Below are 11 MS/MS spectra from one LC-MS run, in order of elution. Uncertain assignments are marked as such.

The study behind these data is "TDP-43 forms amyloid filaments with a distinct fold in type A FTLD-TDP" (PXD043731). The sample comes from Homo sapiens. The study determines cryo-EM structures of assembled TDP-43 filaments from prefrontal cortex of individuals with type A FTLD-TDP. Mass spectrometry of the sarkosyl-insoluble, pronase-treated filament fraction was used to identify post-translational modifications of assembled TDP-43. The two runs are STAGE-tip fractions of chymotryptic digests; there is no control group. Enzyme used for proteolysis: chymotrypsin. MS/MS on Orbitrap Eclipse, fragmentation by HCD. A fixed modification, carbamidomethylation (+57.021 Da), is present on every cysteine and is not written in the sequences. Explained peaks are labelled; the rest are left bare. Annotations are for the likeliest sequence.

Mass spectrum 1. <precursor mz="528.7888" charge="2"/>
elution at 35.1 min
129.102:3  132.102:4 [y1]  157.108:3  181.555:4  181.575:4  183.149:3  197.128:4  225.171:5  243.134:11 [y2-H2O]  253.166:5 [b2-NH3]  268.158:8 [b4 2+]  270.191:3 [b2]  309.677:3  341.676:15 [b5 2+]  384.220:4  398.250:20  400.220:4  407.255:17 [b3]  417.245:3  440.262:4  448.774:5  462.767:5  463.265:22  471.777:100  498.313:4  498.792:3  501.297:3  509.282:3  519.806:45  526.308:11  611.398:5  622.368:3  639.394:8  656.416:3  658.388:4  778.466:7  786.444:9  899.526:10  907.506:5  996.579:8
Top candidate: RLHQM[+15.9949]IEL via the M+1 peak (99%)
Cleavages seen: 5 of 7
Protein's organism: Homo sapiens

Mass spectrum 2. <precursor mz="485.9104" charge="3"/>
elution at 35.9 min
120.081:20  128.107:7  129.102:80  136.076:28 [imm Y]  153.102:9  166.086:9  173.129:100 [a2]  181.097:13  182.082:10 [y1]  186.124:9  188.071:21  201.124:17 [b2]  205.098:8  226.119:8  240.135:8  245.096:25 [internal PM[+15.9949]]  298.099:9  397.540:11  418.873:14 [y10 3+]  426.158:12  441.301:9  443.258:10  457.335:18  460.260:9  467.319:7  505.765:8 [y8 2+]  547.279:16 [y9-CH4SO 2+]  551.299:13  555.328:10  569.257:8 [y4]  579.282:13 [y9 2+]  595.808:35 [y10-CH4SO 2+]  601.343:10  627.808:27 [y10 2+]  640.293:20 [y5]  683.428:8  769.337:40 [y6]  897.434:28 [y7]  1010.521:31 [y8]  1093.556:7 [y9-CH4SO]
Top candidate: TVPM[+15.9949]LKEACRAY via the M+1 peak (98%)
Cleavages seen: 8 of 11
Protein's organism: Homo sapiens

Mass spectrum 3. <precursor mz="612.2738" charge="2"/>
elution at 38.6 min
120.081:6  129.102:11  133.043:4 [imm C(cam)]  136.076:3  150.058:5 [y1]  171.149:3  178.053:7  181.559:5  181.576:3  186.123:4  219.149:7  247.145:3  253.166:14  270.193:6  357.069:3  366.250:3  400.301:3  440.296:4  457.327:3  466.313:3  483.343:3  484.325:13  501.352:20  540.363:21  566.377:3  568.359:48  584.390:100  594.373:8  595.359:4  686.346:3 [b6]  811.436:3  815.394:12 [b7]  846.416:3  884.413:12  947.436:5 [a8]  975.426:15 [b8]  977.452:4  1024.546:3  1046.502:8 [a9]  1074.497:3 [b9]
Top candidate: ASLREEECVM (85%)
Cleavages seen: 4 of 9
Protein's organism: Homo sapiens
Termini: one end was not made by the enzyme

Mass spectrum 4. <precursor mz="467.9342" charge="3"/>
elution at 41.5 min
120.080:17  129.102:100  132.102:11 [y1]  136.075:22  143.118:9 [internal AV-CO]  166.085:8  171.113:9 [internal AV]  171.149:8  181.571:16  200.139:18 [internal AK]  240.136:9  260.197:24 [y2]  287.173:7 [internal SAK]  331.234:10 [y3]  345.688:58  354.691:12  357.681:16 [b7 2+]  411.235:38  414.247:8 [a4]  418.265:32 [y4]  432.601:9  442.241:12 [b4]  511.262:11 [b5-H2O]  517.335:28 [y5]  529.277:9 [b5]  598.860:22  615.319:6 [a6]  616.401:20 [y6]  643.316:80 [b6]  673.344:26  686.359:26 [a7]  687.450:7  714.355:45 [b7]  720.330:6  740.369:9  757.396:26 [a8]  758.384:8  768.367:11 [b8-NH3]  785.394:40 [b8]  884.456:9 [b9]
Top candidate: REGVSNAAVVSAKL via the M+1 peak (99%)
Cleavages seen: 10 of 13
Protein's organism: Homo sapiens

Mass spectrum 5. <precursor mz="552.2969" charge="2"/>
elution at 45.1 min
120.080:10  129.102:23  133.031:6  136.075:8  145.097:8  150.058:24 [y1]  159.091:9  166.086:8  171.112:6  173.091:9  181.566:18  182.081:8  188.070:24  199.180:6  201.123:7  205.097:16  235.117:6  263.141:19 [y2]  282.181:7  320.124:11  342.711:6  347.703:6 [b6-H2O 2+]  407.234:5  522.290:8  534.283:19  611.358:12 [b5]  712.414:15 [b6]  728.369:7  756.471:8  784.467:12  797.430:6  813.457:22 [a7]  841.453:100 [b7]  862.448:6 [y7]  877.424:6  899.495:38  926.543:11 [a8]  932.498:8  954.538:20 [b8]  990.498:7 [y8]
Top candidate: IQRVNTELM (99%)
Cleavages seen: 6 of 8
Protein's organism: Homo sapiens
Termini: one end was not made by the enzyme

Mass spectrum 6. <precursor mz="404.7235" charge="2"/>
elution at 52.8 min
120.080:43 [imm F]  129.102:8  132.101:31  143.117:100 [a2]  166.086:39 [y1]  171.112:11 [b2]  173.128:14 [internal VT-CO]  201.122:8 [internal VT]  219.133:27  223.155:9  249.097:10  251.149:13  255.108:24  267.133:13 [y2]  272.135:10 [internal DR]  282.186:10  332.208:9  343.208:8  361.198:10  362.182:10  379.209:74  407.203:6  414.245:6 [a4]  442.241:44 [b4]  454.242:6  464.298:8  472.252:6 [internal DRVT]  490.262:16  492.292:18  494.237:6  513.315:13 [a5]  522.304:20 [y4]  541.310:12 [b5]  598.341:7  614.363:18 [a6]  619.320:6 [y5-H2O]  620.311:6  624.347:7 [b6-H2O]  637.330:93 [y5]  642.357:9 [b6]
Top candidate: GLDRVTF via the M+1 peak (99%)
Cleavages seen: 5 of 6

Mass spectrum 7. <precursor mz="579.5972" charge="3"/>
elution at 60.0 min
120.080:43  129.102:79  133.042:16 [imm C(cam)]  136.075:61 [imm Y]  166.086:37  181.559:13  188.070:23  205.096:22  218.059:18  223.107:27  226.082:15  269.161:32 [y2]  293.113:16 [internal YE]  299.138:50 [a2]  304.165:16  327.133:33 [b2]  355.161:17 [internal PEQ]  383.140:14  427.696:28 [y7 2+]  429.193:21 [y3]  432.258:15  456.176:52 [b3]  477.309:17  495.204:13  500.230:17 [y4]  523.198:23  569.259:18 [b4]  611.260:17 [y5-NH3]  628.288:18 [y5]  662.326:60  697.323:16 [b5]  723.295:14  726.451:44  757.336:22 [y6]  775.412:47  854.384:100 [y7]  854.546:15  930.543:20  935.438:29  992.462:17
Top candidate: YYEIQNAPEQACHL via the M+1 peak (99%)
Cleavages seen: 10 of 13
Protein's organism: Homo sapiens

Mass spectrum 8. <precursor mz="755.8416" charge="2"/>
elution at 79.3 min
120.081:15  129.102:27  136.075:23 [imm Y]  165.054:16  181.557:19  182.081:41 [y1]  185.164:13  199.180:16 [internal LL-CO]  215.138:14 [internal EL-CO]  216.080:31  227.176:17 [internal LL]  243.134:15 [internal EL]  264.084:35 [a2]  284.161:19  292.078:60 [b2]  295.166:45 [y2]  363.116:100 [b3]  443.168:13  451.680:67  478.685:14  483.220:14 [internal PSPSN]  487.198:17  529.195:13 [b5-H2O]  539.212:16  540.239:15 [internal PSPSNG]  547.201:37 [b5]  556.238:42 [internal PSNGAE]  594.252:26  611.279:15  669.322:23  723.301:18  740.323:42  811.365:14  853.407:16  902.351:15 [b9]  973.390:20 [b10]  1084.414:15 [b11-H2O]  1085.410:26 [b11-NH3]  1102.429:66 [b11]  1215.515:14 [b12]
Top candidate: CMAPSPSNGAELLY via the M+1 peak (99%)
Cleavages seen: 8 of 13
Protein's organism: Homo sapiens

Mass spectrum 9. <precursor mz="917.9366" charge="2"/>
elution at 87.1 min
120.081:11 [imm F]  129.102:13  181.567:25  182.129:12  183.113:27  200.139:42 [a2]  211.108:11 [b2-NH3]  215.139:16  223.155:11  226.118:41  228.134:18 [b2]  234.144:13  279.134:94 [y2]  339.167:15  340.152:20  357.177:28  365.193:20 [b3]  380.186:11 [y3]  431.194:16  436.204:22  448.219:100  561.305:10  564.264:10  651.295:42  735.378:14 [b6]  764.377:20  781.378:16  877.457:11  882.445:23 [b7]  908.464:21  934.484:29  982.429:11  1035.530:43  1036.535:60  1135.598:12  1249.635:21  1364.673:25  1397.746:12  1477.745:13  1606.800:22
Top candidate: INHIEQFLDTNETPY via the M+1 peak (90%)
Cleavages seen: 6 of 14
Protein's organism: Homo sapiens

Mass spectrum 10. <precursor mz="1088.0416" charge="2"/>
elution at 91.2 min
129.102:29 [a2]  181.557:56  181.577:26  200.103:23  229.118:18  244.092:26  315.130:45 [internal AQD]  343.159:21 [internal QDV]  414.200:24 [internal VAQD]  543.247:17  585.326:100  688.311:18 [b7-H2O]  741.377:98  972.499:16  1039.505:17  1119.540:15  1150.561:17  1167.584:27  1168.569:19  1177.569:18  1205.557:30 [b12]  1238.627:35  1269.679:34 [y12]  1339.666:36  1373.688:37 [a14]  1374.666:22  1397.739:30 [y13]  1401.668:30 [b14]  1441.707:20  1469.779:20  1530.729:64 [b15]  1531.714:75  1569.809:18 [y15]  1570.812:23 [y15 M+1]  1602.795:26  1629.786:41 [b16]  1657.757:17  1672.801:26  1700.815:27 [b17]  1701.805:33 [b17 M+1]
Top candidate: GVMDTTTAQGRSPVEVAQDVL via the M+1 peak (90%)
Cleavages seen: 8 of 20
Protein's organism: Homo sapiens

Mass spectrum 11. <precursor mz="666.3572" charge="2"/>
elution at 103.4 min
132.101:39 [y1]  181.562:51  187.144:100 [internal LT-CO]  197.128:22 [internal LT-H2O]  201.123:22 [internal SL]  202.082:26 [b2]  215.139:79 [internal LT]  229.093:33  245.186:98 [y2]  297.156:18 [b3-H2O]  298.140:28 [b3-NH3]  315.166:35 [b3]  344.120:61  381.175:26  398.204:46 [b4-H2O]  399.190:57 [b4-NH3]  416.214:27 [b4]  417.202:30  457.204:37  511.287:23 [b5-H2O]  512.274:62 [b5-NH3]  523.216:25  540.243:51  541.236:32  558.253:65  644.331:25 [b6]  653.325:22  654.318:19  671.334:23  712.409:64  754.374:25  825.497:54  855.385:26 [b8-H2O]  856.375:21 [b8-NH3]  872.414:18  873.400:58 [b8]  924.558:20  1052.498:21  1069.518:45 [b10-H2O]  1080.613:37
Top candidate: NSLTIN[+0.9840]NDITLL (70%) or NSLTINN[+0.9840]DITLL (30%)
Protein's organism: Bos taurus